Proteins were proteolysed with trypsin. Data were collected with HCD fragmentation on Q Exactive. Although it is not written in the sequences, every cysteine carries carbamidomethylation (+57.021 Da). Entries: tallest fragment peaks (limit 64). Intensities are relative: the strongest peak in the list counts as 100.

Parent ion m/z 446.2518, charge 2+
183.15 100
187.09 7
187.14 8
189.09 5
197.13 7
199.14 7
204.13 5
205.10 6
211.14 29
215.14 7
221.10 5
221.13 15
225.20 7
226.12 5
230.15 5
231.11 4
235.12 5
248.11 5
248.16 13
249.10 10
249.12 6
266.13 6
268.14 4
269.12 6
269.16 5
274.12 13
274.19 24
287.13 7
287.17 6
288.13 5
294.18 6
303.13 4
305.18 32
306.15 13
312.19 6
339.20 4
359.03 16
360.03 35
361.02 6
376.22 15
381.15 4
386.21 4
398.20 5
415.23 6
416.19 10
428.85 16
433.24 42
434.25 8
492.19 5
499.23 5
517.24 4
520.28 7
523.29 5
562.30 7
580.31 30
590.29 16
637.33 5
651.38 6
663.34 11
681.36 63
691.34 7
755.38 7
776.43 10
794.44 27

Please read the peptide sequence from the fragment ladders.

The precursor at m/z 446.2518 with charge 2+ has a neutral mass of 890.489 Da.

y ladder, read from the C-terminal end, beginning with water plus a proton (19.018):
y2 248.16: +229.14 = a mass that would fit K + T
y3 305.18: +57.02 = G
y4 376.22: +71.04 = A
y5 433.24: +57.02 = G
y6 580.31: +147.07 = F
y7 681.36: +101.05 = T
y8 794.44: +113.08 = L/I
Intact peptide (MH+) less the final y ion: 97.06 = P

b ladder (N-terminus first), start = proton (1.007):
b2 211.14: +210.13 = a mass that would fit L/I + P
b3 312.19: +101.05 = T

The steps fix PLTFGAG<229.14>, where a mass stands for residues that they leave open. Each L may be isoleucine.

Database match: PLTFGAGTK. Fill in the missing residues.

229.14 Da is TK, whose residues add up to 229.143.
Total: 890.486 Da calculated, 890.489 Da from the precursor.

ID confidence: 99%
Labelled peaks: 248.16 y2, 305.18 y3, 376.22 y4, 433.24 y5, 580.31 y6, 681.36 y7, 794.44 y8, 211.14 b2, 312.19 b3, 230.15 y2-18, 287.17 y3-18, 415.23 y5-18, 562.30 y6-18, 663.34 y7-18, 776.43 y8-18, 294.18 b3-18, 183.15 a2, 187.14 int(LT-28), 197.13 int(LT-18), 205.10 int(FG), 215.14 int(LT), 221.13 int(TF-28), 231.11 int(TF-18), 249.12 int(TF), 287.13 int(GAGT), 288.13 int(TFG-18), 306.15 int(TFG)